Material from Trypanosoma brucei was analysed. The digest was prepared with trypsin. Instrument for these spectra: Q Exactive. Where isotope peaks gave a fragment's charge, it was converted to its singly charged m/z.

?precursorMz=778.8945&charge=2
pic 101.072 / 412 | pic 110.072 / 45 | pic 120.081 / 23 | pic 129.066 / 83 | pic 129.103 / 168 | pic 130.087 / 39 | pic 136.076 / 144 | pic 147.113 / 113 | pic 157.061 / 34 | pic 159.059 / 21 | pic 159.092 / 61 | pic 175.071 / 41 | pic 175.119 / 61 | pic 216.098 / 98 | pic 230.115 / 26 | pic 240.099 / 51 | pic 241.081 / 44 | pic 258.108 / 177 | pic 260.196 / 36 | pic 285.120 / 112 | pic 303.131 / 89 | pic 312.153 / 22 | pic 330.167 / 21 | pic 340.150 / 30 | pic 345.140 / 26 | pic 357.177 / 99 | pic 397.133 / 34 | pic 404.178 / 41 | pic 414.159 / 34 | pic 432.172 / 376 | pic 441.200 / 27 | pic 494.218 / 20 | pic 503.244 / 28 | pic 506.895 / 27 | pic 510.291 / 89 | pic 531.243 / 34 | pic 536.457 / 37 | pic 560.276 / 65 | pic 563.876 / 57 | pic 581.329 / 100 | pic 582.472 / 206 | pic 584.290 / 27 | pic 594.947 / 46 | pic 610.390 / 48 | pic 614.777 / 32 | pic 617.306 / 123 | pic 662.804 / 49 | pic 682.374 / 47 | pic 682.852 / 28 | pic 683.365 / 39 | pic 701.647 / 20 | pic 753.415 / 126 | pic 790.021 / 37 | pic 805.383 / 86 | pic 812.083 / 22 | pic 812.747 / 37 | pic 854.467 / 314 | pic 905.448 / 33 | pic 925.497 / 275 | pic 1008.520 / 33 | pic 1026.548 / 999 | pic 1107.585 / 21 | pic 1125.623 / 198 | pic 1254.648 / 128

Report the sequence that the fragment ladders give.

The precursor ion at m/z 778.8945 carries charge 2+, so its neutral mass is 1555.774 Da.

y ladder (C-terminus first), start = water + proton (19.018):
y1 147.113: +128.095 = K
y2 260.196: +113.083 = L/I
y4 510.291: +250.095 = a gap that could be S + Y
y5 581.329: +71.038 = A
y6 682.374: +101.045 = T
y7 753.415: +71.041 = A
y8 854.467: +101.052 = T
y9 925.497: +71.030 = A
y10 1026.548: +101.051 = T
y11 1125.623: +99.075 = V
y12 1254.648: +129.025 = E
From the end of the y ladder to the whole peptide (MH+): 302.13 = a gap, left open

In the b series, reading runs from the N-terminus and begins at a proton (1.007):
b2 175.071: +174.064 = possibly S + S
b3 303.131: +128.060 = Q
b4 432.172: +129.041 = E
b5 531.243: +99.071 = V

Together the steps give [174.064]QEVTATATA[250.095]LK, with each open stretch written as its mass. Mass does not tell L from I, so L stands for either.

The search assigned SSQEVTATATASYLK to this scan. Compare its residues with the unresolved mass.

SS accounts for the 174.064 gap (calc. 174.064).
SY accounts for the 250.095 gap (calc. 250.095).
The whole peptide comes to 1555.773 Da, against 1555.774 measured.

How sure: secure
Interpreted peaks: y10 1026.55, imm Q 101.07, b4 432.17, y8 854.47, y9 925.50, y11 1125.62, internal QE 258.11, y1-H2O 129.10, imm Y 136.08, y12 1254.65, y7 753.42, y1 147.11, b3-H2O 285.12, y5 581.33, internal QEV 357.18, internal SQ 216.10, b3 303.13, y4 510.29, internal QE-H2O 240.10, y6 682.37, b2 175.07, a4 404.18, y1-NH3 130.09, y2 260.20, b4-H2O 414.16, b5 531.24, b2-H2O 157.06, y10-H2O 1008.52, y13-H2O 2+ 682.85, a5 503.24, internal SQE 345.14, internal QE-CO 230.12, internal EVT-H2O 312.15, internal EVT 330.17